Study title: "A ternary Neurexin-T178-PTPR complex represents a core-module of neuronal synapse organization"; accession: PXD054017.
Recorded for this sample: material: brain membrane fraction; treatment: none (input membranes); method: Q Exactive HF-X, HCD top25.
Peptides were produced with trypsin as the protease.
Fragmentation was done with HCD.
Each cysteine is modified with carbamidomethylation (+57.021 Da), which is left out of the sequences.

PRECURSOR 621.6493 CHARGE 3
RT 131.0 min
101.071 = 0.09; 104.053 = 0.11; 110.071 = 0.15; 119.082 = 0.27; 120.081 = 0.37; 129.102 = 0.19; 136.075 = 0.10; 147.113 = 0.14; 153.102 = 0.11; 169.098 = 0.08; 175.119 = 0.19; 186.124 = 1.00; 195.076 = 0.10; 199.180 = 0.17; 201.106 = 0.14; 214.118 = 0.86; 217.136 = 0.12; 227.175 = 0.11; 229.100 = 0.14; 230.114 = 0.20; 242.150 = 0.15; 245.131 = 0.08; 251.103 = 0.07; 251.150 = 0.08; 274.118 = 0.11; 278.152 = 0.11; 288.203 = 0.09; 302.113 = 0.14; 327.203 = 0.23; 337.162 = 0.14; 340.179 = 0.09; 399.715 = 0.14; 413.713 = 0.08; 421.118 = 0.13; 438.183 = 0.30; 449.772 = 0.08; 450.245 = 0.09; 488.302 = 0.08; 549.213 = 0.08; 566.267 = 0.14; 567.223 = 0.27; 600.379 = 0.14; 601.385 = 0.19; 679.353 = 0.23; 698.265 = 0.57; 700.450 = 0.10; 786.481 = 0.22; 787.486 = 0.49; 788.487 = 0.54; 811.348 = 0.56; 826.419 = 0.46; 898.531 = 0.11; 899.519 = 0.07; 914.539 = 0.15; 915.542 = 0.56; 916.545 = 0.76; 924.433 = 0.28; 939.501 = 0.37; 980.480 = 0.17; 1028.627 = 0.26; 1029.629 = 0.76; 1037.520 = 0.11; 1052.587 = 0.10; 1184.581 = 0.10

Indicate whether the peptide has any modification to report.
None.

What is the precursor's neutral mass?
1861.926 Da, which is the difference m/z − 1.00728 multiplied by 3.

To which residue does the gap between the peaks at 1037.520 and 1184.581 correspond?
The difference is 147.061, which corresponds to phenylalanine (F), residue mass 147.068.

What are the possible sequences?
TQAQHLFIILMECMK
Certainty: 99%

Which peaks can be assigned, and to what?
698.265  y5
811.348  y6
826.419  b7
939.501  b8
120.081  imm. F
438.183  y3
924.433  y7
567.223  y4
679.353  b6
230.114  b2
129.102  y1-H2O
110.071  imm. H
566.267  b5
147.113  y1
337.162  AQH internal
421.118  MEC internal
1037.520  y8
278.152  y2
104.053  imm. M
1184.581  y9
1052.587  b9
450.245  AQHL internal
340.179  b6++
101.071  imm. Q
549.213  y4-H2O
413.713  b7++

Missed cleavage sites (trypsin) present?
No.

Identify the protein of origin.
Transient receptor potential cation channel subfamily M member 3 (Trpm3, J9SQF3, Mus musculus), residues 431 to 445 (shared; other genes: 1).

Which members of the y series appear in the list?
y1, y2, y3, y4, y5, y6, y7, y8 and y9.

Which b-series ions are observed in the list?
b2, b5, b6, b7, b8 and b9.